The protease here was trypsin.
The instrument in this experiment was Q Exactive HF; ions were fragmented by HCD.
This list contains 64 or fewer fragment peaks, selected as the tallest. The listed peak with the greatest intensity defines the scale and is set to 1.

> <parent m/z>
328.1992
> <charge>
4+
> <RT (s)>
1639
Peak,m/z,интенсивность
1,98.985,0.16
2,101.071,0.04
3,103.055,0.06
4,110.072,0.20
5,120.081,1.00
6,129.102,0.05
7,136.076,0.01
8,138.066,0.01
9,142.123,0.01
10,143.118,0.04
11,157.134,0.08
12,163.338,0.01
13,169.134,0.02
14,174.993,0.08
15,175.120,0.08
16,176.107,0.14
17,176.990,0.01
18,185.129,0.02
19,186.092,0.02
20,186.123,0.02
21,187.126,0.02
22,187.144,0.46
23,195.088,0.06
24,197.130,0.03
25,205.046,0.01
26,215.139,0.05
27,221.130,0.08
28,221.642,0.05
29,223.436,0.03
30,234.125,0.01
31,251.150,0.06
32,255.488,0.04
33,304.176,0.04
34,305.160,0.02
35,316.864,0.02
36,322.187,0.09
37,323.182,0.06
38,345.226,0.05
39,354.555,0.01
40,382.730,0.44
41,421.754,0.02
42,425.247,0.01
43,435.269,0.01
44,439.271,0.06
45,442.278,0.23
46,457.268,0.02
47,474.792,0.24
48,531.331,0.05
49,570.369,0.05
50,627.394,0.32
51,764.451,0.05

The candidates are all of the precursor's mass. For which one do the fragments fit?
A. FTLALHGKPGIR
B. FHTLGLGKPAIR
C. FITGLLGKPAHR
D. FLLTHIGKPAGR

Answer: A (FTLALHGKPGIR).

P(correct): 99%
Ions assigned: 175.12 = y1, 345.23 = y3, 442.28 = y4, 221.64 = y4^2+, 570.37 = y5, 627.39 = y6, 764.45 = y7, 382.73 = y7^2+, 255.49 = y7^3+, 439.27 = y8^2+, 474.79 = y9^2+, 316.86 = y9^3+, 531.33 = y10^2+, 354.56 = y10^3+, 425.25 = y4-NH3, 221.13 = a2, 157.13 = internal LA-CO, 185.13 = internal LA, 186.12 = internal GK, 187.14 = internal TL-CO, 195.09 = internal HG, 197.13 = internal TL-H2O, 215.14 = internal TL, 251.15 = internal LH, 322.19 = internal ALH, 323.18 = internal HGK, 435.27 = internal LALH, 110.07 = imm H, 120.08 = imm F